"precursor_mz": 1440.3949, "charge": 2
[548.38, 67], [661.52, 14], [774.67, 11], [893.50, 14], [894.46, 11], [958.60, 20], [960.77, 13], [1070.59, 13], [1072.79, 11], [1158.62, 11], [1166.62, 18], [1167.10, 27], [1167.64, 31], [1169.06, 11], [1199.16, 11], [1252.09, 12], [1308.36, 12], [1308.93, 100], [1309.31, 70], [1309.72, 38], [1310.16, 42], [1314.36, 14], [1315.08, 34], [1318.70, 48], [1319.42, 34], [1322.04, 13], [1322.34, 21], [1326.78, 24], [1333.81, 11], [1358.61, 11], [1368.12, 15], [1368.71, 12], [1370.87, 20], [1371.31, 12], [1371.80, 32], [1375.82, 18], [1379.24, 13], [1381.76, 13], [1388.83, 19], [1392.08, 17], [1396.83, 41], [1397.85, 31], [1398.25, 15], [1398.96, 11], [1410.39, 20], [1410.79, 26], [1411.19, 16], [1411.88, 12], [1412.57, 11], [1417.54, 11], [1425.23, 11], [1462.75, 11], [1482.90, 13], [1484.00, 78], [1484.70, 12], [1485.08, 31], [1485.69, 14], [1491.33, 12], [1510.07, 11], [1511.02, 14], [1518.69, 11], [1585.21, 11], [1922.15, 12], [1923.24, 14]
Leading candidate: [+304.2054]-LLGGVTIAQGGVLPNIQAVLLPK[+304.2054] [probable]
Calculated monoisotopic mass: 2878.7833 Da | Mass error: -2.8 ppm | Matched intensity: 24% | Stretches of unproven order: L1-I7, A8-V12, P14-I16, Q17-V19, P22-K23
Ion assignments:
y2: 548.38
y3: 661.52
y4: 774.67
y7: 1072.79
y10: 1396.83
y11: 1510.07
y16: 1922.15
b7: 958.60
b12: 1370.87
b13: 1484.00
y10 isotope: 1397.85
y16 isotope: 1923.24

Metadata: Organism(s): Rattus norvegicus. The sample: strain: Sprague Dawley; material: primary neonatal cardiomyocytes; treatment: anti-Flag immunoprecipitation; medium: DMEM/F12 with 10% fetal bovine serum; mixed conditions: 3 Flag-MEF2A transfected and 3 non-transfected control IPs. Protein digestion was performed with trypsin. MS/MS on Orbitrap Fusion, fragmentation by CID. Fragment m/z values are accurate only to about 0.5.